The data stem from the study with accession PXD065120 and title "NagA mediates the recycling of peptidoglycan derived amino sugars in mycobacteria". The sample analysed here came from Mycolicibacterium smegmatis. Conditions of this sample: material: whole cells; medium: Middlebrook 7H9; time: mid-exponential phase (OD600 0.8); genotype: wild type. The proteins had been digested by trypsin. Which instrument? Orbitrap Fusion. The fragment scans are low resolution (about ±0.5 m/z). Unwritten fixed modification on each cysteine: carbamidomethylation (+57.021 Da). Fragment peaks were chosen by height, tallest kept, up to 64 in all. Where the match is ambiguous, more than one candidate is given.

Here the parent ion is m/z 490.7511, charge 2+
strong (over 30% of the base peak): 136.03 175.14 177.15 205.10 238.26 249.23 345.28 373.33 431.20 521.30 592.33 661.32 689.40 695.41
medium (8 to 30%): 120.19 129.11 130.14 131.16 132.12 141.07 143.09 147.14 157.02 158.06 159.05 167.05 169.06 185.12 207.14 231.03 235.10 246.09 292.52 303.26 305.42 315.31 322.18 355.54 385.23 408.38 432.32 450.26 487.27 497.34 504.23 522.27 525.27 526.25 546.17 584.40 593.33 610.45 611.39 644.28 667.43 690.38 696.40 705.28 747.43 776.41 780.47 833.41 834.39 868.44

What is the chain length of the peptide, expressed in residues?
9 amino acid residues.

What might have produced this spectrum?
#1 FGSPAAQFR [99%]

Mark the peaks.
175.14 = y1; 322.18 = y2; 450.26 = y3; 521.30 = y4; 592.33 = y5; 689.40 = y6; 345.28 = y6^2; 776.41 = y7; 833.41 = y8; 205.10 = b2; 504.23 = y4-NH3; 177.15 = a2; 522.27 = y4 13C; 593.33 = y5 13C; 690.38 = y6 13C; 834.39 = y8 13C

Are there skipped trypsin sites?
No, none.

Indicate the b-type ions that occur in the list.
b2.